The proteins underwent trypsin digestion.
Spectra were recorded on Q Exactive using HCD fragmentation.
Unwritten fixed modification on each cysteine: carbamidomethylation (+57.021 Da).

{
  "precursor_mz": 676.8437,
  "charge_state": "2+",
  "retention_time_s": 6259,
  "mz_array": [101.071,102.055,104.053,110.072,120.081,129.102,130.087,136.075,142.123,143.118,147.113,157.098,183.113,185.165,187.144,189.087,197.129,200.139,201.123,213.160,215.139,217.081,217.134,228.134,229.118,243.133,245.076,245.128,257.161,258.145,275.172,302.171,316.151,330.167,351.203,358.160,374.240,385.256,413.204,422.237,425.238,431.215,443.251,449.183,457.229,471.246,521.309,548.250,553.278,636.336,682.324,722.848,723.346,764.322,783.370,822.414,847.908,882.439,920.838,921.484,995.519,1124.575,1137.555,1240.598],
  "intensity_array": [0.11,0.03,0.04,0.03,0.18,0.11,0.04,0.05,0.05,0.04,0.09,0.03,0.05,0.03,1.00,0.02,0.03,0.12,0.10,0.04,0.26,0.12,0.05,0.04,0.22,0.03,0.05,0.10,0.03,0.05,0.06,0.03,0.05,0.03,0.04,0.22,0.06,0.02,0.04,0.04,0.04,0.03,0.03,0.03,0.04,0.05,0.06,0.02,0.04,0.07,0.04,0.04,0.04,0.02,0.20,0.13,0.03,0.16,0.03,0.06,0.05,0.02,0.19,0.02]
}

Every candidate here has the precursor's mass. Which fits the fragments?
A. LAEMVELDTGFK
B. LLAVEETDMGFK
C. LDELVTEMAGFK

LDELVTEMAGFK, listed as C. b and y ions matched in the spectrum: 2 for A, 2 for B and 12 for C.

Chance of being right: 0.99
Identified fragments:
102.055 E immonium
104.053 M immonium
120.081 F immonium
129.102 y1-H2O
130.087 y1-NH3
147.113 y1
201.123 a2
229.118 b2
330.167 a3
351.203 y3
358.160 b3
422.237 y4
443.251 a4
457.229 int. DELV
471.246 b4
553.278 y5
682.324 y6
783.370 y7
882.439 y8
995.519 y9
1124.575 y10